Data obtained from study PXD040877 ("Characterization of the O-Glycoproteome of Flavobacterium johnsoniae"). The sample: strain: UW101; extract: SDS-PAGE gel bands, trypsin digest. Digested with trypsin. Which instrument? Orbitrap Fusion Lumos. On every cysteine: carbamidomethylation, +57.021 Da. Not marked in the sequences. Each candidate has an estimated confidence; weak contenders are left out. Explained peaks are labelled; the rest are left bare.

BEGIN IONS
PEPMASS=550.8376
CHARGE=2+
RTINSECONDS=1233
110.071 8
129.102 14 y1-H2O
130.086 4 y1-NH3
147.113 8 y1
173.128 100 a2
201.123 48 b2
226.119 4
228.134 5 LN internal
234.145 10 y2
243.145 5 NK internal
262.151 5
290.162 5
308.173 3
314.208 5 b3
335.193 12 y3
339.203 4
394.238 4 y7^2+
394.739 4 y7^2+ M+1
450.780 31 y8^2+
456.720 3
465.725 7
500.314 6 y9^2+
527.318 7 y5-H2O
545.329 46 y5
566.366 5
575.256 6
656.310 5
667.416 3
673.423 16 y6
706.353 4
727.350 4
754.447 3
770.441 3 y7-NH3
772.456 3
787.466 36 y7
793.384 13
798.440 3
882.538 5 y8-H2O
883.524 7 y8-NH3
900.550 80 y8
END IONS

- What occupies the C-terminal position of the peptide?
  The residue is lysine (K).

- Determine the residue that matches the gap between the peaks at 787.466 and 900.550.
  Delta = 113.084; match: leucine or isoleucine (L/I) (residue mass 113.084).

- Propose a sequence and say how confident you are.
    TVLNKPITSK, confident

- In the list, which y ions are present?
  y1, y2, y3, y5, y6, y7, y8 and y9.